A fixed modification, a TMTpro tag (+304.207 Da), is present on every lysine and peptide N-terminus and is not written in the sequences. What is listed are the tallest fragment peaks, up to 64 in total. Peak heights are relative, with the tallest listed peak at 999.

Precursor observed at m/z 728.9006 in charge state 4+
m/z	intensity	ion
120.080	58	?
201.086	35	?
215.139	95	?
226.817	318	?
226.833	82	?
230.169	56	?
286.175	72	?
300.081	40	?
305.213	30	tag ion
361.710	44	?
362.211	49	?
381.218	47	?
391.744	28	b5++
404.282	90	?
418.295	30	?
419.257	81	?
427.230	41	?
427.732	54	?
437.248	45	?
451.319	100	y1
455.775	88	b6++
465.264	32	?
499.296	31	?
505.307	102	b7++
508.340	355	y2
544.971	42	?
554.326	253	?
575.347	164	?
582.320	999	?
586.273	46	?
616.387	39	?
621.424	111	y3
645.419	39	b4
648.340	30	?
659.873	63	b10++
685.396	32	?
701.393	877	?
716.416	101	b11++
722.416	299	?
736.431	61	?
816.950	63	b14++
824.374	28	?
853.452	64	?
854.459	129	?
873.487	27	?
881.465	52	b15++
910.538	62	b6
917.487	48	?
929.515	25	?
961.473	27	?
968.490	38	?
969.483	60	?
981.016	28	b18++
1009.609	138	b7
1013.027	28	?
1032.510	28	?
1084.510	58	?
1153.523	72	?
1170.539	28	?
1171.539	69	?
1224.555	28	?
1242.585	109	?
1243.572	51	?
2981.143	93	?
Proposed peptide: GLAVHQVPPDLSGGEAAGEAMLGK
Conf.: firm, 99%
Calculated monoisotopic mass: 2911.5723 Da; Precursor mass error: +0.4 ppm; Matched intensity: 21%; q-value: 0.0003; Protein's organism: Bdellovibrio bacteriovorus; Observed mass: 2911.573 Da; Stretches of unproven order: G1-V4, P8-D10, S12-G14, A16-G18, E19-M21

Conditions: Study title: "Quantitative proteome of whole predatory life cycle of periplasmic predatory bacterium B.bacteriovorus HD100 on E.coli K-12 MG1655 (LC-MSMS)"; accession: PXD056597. Organism(s): Bdellovibrio bacteriovorus HD100. Conditions of this sample: strain: HD100 and K-12 MG1655; material: cell pellet; genotype: wild type; medium: Ca/HEPES buffer. Cleaved with trypsin. Instrument used: Orbitrap Fusion Lumos.